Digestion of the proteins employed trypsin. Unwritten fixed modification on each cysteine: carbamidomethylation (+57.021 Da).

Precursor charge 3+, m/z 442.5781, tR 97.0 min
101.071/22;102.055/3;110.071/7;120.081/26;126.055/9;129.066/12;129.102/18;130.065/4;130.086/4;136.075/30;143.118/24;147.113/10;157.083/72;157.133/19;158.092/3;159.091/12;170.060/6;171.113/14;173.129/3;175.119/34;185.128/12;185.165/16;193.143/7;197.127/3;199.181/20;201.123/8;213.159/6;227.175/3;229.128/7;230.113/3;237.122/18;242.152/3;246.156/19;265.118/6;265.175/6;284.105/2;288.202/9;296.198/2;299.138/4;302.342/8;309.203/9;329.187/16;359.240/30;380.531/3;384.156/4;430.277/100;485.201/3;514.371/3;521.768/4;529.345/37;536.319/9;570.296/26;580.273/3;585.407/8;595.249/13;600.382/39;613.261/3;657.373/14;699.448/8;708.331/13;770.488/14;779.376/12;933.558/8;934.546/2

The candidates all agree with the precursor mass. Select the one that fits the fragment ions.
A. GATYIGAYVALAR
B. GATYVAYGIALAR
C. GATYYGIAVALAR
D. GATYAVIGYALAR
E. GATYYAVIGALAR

C
b and y ions that find a matching peak: 9 for A, 8 for B, 12 for C, 7 for D and 10 for E.

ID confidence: 0.99
Peak annotations:
101.071 → a2
129.066 → b2
136.075 → imm Y
143.118 → GI-28 internal
157.133 → IA-28 internal
158.092 → y1-17
171.113 → GI internal
175.119 → y1
185.128 → IA internal
229.128 → y2-17
230.113 → b3
237.122 → TY-28 internal
242.152 → GIA internal
246.156 → y2
265.118 → TY internal
265.175 → y5^2
359.240 → y3
384.156 → YYG internal
430.277 → y4
485.201 → TYYG internal
529.345 → y5
595.249 → b6-18
600.382 → y6
613.261 → b6
708.331 → b7-18
770.488 → y8
779.376 → b8-18
933.558 → y9